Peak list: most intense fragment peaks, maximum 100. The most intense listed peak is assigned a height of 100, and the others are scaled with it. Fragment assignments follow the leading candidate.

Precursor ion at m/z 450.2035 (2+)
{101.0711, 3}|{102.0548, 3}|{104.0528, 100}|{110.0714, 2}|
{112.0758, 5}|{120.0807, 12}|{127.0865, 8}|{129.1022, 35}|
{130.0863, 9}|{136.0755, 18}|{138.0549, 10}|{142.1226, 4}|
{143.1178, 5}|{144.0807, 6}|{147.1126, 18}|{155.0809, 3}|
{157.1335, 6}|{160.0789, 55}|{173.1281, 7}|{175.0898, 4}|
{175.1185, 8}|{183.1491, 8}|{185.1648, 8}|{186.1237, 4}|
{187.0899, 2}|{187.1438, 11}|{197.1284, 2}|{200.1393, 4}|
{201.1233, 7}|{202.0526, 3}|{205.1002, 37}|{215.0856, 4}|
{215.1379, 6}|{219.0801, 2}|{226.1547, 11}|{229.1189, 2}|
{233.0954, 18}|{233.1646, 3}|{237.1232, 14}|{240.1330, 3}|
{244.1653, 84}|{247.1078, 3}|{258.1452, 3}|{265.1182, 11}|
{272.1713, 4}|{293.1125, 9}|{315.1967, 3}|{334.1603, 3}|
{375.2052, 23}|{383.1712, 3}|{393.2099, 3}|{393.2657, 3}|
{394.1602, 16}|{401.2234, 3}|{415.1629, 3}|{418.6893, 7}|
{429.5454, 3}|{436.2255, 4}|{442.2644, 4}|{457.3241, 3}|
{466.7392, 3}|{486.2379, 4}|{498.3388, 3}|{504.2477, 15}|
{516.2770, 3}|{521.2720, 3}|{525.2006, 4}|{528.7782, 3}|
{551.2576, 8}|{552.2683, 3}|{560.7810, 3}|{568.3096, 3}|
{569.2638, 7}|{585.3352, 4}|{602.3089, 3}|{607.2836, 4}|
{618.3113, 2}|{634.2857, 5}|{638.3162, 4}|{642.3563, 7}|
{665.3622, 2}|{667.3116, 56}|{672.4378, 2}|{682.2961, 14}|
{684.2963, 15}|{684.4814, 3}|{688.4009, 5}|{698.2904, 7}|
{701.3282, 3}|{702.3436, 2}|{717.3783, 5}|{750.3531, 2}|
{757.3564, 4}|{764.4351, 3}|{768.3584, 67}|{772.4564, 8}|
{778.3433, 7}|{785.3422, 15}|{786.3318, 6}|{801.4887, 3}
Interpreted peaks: 147.1126 y1, 244.1653 y2, 375.2052 y3, 504.2477 y4, 667.3116 y5, 334.1603 y5^2, 768.3584 y6, 233.0954 b2, 525.2006 b4, 129.1022 y1-H2O, 130.0863 y1-NH3, 226.1547 y2-H2O, 486.2379 y4-H2O, 750.3531 y6-H2O, 215.0856 b2-H2O, 205.1002 a2, 237.1232 TY-CO internal, 247.1078 TY-H2O internal, 265.1182 TY internal, 293.1125 YE internal, 394.1602 TYE internal, 102.0548 immonium E, 104.0528 immonium M, 136.0755 immonium Y
Peptide: MTYEMPK - 99%
Modifications: none
Calculated monoisotopic mass: 898.3929 Da
Share of listed intensity explained: 57%
Bond coverage: 6 of 6
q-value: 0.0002
Measured neutral mass: 898.392 Da
Order not fixed by the main ion series: none

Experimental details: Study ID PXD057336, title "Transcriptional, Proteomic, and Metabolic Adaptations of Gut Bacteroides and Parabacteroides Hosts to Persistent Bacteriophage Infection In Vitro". Cleavage enzyme: trypsin. The instrument was Orbitrap Exploris 480, and the fragmentation method was HCD.